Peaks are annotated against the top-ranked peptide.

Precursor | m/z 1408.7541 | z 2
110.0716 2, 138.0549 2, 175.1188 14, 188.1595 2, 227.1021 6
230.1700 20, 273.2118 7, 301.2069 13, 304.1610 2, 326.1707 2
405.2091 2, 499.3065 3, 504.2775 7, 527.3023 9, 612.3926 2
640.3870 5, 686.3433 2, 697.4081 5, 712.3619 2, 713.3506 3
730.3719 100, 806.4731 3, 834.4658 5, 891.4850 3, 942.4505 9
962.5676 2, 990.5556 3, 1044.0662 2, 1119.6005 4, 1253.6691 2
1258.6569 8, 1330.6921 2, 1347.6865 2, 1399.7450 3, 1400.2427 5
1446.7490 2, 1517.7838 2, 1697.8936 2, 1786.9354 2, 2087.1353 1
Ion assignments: 175.1188 is y1 | 304.1610 is y2 | 405.2091 is y3 | 504.2775 is y4 | 730.3719 is y6 | 942.4505 is y8 | 1697.8936 is y14 | 1258.6569 is y22^2 | 301.2069 is b1 | 527.3023 is b3 | 640.3870 is b4 | 697.4081 is b5 | 834.4658 is b6 | 891.4850 is b7 | 990.5556 is b8 | 1119.6005 is b9 | 1347.6865 is b12 | 1446.7490 is b13 | 1517.7838 is b14 | 2087.1353 is b17 | 1044.0662 is b17^2 | 712.3619 is y6-18 | 713.3506 is y6-17 | 273.2118 is a1 | 499.3065 is a3 | 612.3926 is a4 | 806.4731 is a6 | 1399.7450 is prec-18^2 | 1400.2427 is prec-17^2 | 227.1021 is int(PE) | 326.1707 is int(PEV) | 110.0716 is Imm-H | 230.1700 is tag ion
Ranked matches: {"(tmt)-APELGHGVEGGNVAK(tmt)PDPEVTER": 0.99}
Calculated monoisotopic mass: 2815.4870 Da | Backbone bonds with an ion: 17 of 22 | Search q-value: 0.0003 | Source protein: Hemopexin (HPX, Q3SZV7) | Protein's organism: Bos taurus

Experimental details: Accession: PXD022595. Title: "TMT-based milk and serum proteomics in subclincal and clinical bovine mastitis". Taxon: Bos taurus. The sample: material: serum. Digestion protease: trypsin. These spectra were measured on Q Exactive.